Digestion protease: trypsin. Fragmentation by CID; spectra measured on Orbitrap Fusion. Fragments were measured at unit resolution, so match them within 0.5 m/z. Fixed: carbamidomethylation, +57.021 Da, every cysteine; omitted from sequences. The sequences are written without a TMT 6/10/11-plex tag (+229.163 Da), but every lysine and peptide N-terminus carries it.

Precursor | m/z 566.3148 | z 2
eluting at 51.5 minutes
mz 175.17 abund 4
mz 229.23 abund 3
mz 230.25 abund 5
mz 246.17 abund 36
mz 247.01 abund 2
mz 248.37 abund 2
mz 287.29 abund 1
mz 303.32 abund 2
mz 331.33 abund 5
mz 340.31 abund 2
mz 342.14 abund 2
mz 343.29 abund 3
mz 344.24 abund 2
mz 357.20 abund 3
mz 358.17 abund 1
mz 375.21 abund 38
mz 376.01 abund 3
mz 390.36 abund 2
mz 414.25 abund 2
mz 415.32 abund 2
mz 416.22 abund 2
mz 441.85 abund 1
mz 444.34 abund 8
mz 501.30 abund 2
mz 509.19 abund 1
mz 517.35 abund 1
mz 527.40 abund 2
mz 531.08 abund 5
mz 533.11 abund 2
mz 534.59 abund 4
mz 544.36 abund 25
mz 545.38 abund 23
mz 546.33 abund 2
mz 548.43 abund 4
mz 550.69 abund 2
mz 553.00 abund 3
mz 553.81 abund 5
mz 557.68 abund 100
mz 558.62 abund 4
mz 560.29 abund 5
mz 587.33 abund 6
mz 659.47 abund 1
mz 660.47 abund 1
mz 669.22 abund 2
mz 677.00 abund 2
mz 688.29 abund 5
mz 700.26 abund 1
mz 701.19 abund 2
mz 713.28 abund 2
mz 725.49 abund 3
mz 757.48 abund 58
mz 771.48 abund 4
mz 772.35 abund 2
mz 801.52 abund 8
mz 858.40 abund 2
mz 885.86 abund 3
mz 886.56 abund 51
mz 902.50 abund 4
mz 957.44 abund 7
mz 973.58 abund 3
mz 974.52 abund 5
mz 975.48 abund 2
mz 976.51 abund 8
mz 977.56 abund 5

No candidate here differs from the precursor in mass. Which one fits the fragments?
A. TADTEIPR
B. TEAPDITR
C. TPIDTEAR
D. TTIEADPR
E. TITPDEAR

E fits best. In terms of matched b and y ions, the counts are 5 for A, 5 for B, 8 for C, 8 for D and 13 for E.

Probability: 99%
What each peak is:
175.17: y1
246.17: y2
375.21: y3
587.33: y5
688.29: y6
801.52: y7
331.33: b1
444.34: b2
545.38: b3
757.48: b5
886.56: b6
957.44: b7
229.23: y2-NH3
357.20: y3-H2O
527.40: b3-H2O
303.32: a1
557.68: precursor-H2O^2
376.01: y3 isotope
546.33: b3 isotope